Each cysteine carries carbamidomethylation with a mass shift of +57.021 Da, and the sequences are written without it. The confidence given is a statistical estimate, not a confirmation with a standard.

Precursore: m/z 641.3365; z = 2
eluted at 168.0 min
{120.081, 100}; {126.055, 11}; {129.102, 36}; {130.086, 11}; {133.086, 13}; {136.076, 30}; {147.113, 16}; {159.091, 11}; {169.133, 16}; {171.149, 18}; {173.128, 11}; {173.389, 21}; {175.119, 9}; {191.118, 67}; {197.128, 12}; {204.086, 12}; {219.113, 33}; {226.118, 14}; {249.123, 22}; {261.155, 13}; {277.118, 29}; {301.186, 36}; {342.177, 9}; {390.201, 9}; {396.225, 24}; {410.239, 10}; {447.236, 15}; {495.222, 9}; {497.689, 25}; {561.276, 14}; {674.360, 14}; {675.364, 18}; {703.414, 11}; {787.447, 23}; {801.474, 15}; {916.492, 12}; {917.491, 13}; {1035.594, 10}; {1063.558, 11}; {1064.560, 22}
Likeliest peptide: AFFEIINWNK 99%
Chemical formula: C63H88N14O15; Calculated mass: 1280.6554 Da; Mass error: +2.4 ppm; Bond coverage: 8 of 9; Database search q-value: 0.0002
Annotation: {"120.081": "immonium F", "191.118": "a2", "129.102": "y1-H2O", "219.113": "b2", "277.118": "int. FE", "787.447": "y6", "249.123": "int. FE-CO", "147.113": "y1", "447.236": "y3", "561.276": "y4", "674.360": "y5", "917.491": "y7 iso1", "261.155": "y2", "916.492": "y7", "1063.558": "y8", "159.091": "immonium W", "130.086": "y1-NH3", "495.222": "b4", "390.201": "int. FEI"}

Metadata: Experimental condition: organism: human gut microbiota; material: fecal microbes (stool). Proteins were cut into peptides with trypsin. Instrument = Orbitrap Fusion; fragmentation = HCD.